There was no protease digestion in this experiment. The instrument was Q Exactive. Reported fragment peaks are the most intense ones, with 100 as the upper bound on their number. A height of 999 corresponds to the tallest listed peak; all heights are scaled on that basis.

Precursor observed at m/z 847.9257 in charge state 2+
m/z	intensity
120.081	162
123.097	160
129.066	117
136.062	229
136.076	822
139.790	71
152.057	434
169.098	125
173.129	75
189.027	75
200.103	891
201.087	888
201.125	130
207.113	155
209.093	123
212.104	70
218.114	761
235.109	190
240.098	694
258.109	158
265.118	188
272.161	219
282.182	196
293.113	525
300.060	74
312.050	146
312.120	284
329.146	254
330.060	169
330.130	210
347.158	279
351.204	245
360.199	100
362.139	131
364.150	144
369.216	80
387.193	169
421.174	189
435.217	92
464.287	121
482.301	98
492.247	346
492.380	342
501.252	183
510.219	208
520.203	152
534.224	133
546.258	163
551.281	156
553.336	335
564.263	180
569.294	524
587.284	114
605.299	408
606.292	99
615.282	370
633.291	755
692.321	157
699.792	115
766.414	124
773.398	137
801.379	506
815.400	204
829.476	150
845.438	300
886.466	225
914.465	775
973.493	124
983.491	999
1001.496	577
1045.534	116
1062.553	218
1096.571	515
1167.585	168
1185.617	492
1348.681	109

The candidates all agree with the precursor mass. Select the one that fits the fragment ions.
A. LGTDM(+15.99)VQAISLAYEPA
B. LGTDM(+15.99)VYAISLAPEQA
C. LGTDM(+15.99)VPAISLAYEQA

C - LGTDM(+15.99)VPAISLAYEQA.

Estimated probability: 99%
Peak assignments:
mz,ion
218.114,y2
347.158,y3
510.219,y4
1062.553,y10
272.161,b3
534.224,b5
633.291,b6
801.379,b8
914.465,b9
1001.496,b10
1185.617,b12
1348.681,b13
200.103,y2-H2O
201.087,y2-NH3
329.146,y3-H2O
330.130,y3-NH3
569.294,b6-CH4SO
615.282,b6-H2O
983.491,b10-H2O
1096.571,b11-H2O
605.299,a6
886.466,a9
169.098,int. PA
173.129,int. IS-CO
201.125,int. IS
207.113,int. AY-CO
235.109,int. AY
240.098,int. EQ-H2O
258.109,int. EQ
265.118,int. YE-CO
282.182,int. PAI
293.113,int. YE
362.139,int. DM(+15.99)V
364.150,int. AYE
369.216,int. PAIS
421.174,int. YEQ
482.301,int. PAISL
553.336,int. PAISLA
136.076,imm. Y